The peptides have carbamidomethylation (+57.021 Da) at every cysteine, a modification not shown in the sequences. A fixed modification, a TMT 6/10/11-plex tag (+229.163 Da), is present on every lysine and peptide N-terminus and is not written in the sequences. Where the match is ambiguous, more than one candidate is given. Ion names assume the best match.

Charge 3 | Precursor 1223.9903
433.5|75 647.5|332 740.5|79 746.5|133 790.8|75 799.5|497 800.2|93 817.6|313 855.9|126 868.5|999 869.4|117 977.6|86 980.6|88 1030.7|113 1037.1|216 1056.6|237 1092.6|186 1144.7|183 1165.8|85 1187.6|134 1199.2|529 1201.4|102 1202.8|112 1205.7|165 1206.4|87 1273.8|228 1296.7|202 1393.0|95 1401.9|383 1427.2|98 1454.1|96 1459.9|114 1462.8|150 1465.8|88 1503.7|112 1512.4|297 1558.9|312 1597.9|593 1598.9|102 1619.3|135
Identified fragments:
y2	433.5
y4	647.5
y5	746.5
y6	817.6
y9	1030.7
y10	1144.7
y11	1273.8
y14	1597.9
y14(2+)	799.5
y15(2+)	855.9
y17(2+)	977.6
y19(2+)	1056.6
y21(2+)	1187.6
y25(2+)	1401.9
y26(2+)	1465.8
b4	740.5
b5	868.5
b9	1296.7
b10	1459.9
b11	1558.9
b15(2+)	980.6
b16(2+)	1037.1
b19(2+)	1199.2
b24(2+)	1427.2
b25(2+)	1462.8
b26(2+)	1512.4
b28(2+)	1619.3
y25-18(2+)	1393.0
b25-18(2+)	1454.1
b5 iso1	869.4
y14 iso1	1598.9
Peptide candidates:
1. SIYFQPPSFYVSAQDLPNIENGGVAVLTGK (confidence 0.99)
Modifications: only the fixed ones | Theoretical neutral mass: 3668.9496 Da | Mass error: -0.1 ppm | Matched intensity: 88% | Bond coverage: 15 of 29 | Protein match: Apoptosis-inducing factor 1, mitochondrial (Aifm1, Q9Z0X1) | Taxon: Mus musculus | Stretches of unproven order: S1-F4, P6-F9, S12-A13, Q14-D15, P17-I19, G22-V24, L27-T28, G29-K30

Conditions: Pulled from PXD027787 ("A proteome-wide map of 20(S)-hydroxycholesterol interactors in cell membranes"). The sample was obtained from Mus musculus. Biotinylated probe pulldowns from NIH3T3 cell lysates; on-bead reduction, alkylation and trypsin digestion; C18 stage-tip desalting; TMT6/TMT10 labelling or label-free; Orbitrap Eclipse with real-time search and Q Exactive HF. The peptides come from proteins digested with trypsin. Fragment ions were generated by CID. Fragments were measured at unit resolution, so match them within 0.5 m/z.